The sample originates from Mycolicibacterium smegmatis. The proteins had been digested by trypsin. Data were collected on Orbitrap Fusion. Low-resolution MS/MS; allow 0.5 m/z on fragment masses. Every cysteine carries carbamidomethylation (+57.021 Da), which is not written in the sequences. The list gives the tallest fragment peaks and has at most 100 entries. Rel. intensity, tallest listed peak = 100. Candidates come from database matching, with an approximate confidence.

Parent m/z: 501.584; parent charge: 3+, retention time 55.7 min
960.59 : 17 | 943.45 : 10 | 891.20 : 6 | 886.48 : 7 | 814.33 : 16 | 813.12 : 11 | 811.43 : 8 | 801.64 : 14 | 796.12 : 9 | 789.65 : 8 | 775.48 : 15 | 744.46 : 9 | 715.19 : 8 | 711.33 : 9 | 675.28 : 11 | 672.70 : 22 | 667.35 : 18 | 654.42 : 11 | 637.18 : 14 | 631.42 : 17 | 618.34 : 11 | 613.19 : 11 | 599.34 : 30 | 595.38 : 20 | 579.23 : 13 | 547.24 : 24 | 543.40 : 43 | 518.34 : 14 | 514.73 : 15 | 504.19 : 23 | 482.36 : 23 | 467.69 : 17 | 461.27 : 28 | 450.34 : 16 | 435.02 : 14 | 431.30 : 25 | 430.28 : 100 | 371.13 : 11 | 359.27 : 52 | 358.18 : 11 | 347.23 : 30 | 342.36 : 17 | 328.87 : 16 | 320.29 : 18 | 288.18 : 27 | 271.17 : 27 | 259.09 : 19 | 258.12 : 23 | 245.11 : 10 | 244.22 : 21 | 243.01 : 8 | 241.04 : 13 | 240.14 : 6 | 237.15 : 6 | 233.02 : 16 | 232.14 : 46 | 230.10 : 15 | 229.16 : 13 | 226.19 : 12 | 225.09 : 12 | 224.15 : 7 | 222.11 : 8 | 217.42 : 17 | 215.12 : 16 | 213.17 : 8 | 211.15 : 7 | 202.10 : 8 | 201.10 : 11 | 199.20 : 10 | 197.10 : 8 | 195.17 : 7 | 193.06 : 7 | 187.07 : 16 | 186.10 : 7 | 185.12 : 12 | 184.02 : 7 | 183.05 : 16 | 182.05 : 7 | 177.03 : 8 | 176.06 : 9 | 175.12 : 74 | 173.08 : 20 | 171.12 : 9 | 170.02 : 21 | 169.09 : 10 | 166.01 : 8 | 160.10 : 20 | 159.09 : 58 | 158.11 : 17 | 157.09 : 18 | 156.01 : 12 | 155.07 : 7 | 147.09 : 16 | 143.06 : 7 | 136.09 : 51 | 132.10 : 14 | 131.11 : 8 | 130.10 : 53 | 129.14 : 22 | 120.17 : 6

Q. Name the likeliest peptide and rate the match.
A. QWHSYEELAALR - 0.99

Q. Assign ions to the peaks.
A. 136.09 -> Imm-Y; 157.09 -> y1-H2O+; 159.09 -> Imm-W; 175.12 -> y1+; 271.17 -> y2-NH3+; 288.18 -> y2+; 359.27 -> y3+; 430.28 -> y4+; 431.30 -> y4+ M+1; 543.40 -> y5+

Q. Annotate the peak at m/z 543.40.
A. That peak, m/z 543.40, is y5+: the last 5 residues (LAALR), charge 1+.

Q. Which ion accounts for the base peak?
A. The ion y4+ gives the peak at m/z 430.28; it corresponds to the last 4 residues (AALR), charge 1+.

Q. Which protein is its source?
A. L-carnitine dehydratase/bile acid-inducible protein F (MSMEG_2468, A0QV70), residues 110 to 121.